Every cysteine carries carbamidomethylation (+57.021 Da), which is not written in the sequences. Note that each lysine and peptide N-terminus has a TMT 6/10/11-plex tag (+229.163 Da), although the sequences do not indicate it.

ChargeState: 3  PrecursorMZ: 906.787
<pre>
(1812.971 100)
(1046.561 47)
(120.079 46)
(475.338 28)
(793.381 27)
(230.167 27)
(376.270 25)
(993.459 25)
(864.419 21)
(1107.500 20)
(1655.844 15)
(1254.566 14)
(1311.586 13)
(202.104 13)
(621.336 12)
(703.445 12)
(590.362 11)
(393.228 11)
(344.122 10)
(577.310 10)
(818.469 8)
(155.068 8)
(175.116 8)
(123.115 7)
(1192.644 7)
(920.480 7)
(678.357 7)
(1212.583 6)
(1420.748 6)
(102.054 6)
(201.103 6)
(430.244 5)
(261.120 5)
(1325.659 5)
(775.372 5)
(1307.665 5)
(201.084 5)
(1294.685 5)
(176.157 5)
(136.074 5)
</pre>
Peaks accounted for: y1 376.270 | y2 475.338 | y3 590.362 | y4 703.445 | y5 818.469 | y7 1046.561 | y9 1294.685 | b2 430.244 | b3 577.310 | b4 678.357 | b5 793.381 | b6 864.419 | b7 993.459 | b8 1107.500 | b9 1254.566 | b10 1311.586 | b5-H2O 775.372 | int AE 201.084 | int PMD 344.122 | imm E 102.054 | imm F 120.079 | cleaved tag 230.167
Top hit: EAFTDAENFGITFPMDLDVK (strong, 90%)
Chemical formula: C118[13C]8H190N24[15N]2O38S
Theoretical neutral mass: 2717.3664 Da
Explained intensity: 62%
Backbone bonds with an ion: 16 of 19
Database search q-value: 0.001

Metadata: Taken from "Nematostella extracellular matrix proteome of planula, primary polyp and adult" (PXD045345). The specimen is from Nematostella vectensis. Experimental condition: material: decellularized mesoglea (extracellular matrix). The protease here was trypsin. For these measurements the instrument was Q Exactive.